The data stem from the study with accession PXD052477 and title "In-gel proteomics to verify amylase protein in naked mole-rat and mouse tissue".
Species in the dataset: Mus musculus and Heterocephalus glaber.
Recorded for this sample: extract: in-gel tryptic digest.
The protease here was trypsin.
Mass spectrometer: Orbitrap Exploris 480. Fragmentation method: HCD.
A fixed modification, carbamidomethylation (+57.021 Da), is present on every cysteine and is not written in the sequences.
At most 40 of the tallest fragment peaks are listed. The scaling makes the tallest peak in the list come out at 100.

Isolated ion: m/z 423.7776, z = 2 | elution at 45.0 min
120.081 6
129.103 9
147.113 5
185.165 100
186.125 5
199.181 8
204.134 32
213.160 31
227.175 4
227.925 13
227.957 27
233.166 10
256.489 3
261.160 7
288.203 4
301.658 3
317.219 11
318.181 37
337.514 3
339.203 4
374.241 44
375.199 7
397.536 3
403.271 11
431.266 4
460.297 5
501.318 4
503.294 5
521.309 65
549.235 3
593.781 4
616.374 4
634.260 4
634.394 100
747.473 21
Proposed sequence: VIIFGLGK [0.75]; VLLFGLGK [0.25]
Mass alone cannot separate the I and L versions.
Precursor neutral mass: 845.541 Da
Peak annotations (best match): {"634.394": "y(6)", "185.165": "a(2)", "521.309": "y(5)", "374.241": "y(4)", "318.181": "internal-IFG", "204.134": "y(2)", "213.160": "b(2)", "747.473": "y(7)", "317.219": "y(3)", "129.103": "y(1)-H2O", "199.181": "internal-II-CO", "261.160": "y(5)++", "120.081": "immonium F", "186.125": "y(2)-H2O", "147.113": "y(1)", "227.175": "internal-II", "431.266": "internal-IIFG"}